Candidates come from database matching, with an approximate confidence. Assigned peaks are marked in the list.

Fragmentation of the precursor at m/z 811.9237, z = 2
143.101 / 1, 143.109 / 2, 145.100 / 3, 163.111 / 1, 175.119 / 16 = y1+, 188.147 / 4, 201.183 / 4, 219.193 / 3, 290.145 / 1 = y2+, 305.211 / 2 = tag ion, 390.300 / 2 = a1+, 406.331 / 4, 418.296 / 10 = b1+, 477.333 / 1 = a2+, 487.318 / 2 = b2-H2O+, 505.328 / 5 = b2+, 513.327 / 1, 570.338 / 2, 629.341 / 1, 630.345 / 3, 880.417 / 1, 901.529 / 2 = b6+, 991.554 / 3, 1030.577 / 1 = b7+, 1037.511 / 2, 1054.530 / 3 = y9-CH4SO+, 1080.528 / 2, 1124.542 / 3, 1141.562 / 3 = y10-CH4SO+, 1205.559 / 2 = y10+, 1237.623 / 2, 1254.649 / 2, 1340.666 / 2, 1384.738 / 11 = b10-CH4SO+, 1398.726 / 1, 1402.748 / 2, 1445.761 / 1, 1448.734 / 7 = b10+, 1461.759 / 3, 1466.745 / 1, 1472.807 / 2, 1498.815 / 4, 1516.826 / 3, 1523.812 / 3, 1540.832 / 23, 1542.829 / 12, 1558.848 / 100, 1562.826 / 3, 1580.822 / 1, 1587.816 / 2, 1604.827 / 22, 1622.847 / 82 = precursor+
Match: (itraq8)-LSPLGEEM(ox)RDR
Assignment confidence: 0.90
Modifications: an iTRAQ 8-plex tag on the N-terminus and oxidation on M8 | Calculated mass: 1621.8401 Da | Precursor mass error: -4.4 ppm | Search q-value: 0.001 | Species: Homo sapiens | Measured neutral mass: 1621.833 Da

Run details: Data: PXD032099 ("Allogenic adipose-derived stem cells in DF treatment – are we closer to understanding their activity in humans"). Sample organism: Homo sapiens. Experimental condition: material: wound scraping; clinical group: neuropathic diabetic foot ulcer. Protein digestion was performed with trypsin. Instrument = Q Exactive. Multiply charged fragments may be listed at their singly charged m/z, since the data were charge-deconvoluted.